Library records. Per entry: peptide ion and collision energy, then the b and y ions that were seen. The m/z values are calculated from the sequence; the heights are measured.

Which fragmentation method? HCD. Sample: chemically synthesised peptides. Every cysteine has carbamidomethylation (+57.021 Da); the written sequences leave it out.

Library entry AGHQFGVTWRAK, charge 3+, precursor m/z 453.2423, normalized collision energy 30
(661.38 9999)[y5] (560.33 5297)[y4] (598.27 5297)[b6]
(331.19 3701)[y5^2] (266.12 1899)[b3] (374.25 1400)[y3]
(697.34 1200)[b7] (394.18 1000)[b4] (280.67 900)[y4^2]
(817.47 900)[y7] (482.77 800)[y8^2] (760.45 800)[y6]
(147.11 700)[y1] (541.25 600)[b5] (615.33 500)[y10^2]
(964.54 500)[y8] (299.64 400)[b6^2] (399.70 400)[b8^2]
(546.80 400)[y9^2] (129.07 300)[b2] (570.79 200)[b10^2]
(218.15 100)[y2] (380.73 100)[y6^2] (409.24 100)[y7^2]

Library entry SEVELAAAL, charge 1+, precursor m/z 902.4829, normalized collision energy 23
(771.39 9999)[b8] (700.35 9198)[b7] (629.31 5600)[b6]
(558.28 2199)[b5] (445.19 1000)[b4] (316.15 500)[b3]

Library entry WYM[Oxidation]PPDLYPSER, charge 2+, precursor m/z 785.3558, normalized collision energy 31
(1073.53 9999)[y9] (537.27 4399)[y9^2] (976.47 2300)[y8]
(764.39 1899)[y6] (488.25 1700)[y4] (497.19 1600)[b3]
(350.15 1400)[b2] (879.42 900)[y7] (488.74 800)[y8^2]
(651.31 800)[y5] (1220.56 800)[y10] (610.78 700)[y10^2]
(175.12 400)[y1] (1383.62 200)[y11]

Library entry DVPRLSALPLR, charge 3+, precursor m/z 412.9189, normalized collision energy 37
(511.83 9999)[y9^2] (175.12 3701)[y1] (385.26 3200)[y3]
(769.49 1700)[y7] (656.41 1000)[y6] (193.13 600)[y3^2]
(215.10 600)[b2] (288.20 600)[y2] (498.34 500)[y4]
(569.38 500)[y5] (739.41 500)[b7] (463.30 400)[y8^2]
(668.37 200)[b6]

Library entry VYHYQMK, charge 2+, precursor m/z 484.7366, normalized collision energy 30
(353.67 9999)[y5^2] (706.33 6498)[y5] (435.20 4899)[y6^2]
(569.28 4699)[y4] (400.20 1999)[b3] (869.40 1999)[y6]
(147.11 1899)[y1] (278.15 1400)[y2] (406.21 1200)[y3]
(691.32 700)[b5] (263.14 600)[b2] (563.26 500)[b4]
(822.36 500)[b6]

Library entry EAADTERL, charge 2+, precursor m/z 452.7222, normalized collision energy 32
(518.29 9999)[y4] (633.32 9999)[y5] (704.36 7402)[y6]
(417.25 2900)[y3] (288.20 1899)[y2] (201.09 1700)[b2]
(775.39 1300)[y7] (132.10 500)[y1]